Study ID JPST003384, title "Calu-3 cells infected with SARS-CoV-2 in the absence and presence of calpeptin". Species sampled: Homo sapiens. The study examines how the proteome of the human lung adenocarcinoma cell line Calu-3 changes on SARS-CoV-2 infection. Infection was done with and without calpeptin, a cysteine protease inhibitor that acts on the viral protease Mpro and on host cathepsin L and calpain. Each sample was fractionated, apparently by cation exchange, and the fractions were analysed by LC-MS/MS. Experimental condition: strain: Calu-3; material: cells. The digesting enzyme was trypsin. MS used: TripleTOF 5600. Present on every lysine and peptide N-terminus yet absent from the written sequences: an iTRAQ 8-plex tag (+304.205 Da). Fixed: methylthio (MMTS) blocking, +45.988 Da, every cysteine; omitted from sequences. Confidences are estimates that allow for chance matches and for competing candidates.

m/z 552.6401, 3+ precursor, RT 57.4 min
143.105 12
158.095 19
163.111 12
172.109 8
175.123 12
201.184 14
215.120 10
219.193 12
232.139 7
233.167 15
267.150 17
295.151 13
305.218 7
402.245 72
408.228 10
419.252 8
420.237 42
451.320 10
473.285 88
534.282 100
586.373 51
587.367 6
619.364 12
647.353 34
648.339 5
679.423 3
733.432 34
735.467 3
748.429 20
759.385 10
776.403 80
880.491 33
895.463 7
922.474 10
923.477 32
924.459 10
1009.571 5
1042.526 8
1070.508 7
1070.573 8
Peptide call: DNLEFFLAGIGR, probability 0.99
Modified residues: only the fixed ones | Molecular formula: C69[13C]7H118N19[15N]O21 | Precursor error: -0.1 ppm | Explained intensity: 68% | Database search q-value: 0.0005 | From protein: Fatty acid synthase (FASN, P49327) | Protein positions: 791-802 | Protein's organism: Homo sapiens
What each peak is:
232.14  y(2)
402.25  y(4)
473.29  y(5)
586.37  y(6)
733.43  y(7)
880.49  y(8)
420.24  b(1)
534.28  b(2)
776.40  b(4)
923.48  b(5)
158.10  y(1)-17
759.39  b(4)-17
619.36  a(3)
408.23  internal FFL